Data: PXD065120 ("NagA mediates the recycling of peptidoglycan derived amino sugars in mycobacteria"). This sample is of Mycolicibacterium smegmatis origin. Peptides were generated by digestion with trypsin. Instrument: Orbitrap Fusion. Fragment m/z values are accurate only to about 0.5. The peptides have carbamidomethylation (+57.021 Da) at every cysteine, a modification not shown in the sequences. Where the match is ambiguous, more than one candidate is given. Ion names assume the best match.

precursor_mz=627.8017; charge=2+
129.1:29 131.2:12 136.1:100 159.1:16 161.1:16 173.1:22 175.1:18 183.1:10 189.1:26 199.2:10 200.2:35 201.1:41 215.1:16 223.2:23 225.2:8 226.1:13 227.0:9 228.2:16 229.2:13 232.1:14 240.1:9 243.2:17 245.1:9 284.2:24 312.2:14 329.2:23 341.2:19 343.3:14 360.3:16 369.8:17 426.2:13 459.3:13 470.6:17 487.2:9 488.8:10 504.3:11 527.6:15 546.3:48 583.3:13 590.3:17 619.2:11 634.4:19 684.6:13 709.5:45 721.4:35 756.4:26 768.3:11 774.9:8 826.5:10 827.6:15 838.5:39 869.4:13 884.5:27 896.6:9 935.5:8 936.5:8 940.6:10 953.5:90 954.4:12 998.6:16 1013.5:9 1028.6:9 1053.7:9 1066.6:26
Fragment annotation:
mz,ion
136.1,Y immonium
161.1,a2
175.1,y1
189.1,b2
215.1,y2-NH3
232.1,y2
284.2,b3-H2O
343.3,y3-NH3
360.3,y3
459.3,y4
546.3,y5
619.2,precursor-H2O++
709.5,y6
838.5,y7
935.5,y8-H2O
953.5,y8
954.4,y8 isotope
1066.6,y9
Ranking:
  TSIDEYSVQGR, 0.99
Mods: none
Elemental formula: C52H83N15O21
Calculated mass: 1253.5888 Da
Bond coverage: 9 of 10
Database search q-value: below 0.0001
Source protein: DNA gyrase subunit A (gyrA, P48354)
Protein's organism: Mycolicibacterium smegmatis
Precursor neutral mass: 1253.589 Da
Residues whose order the peaks leave open: T1-S2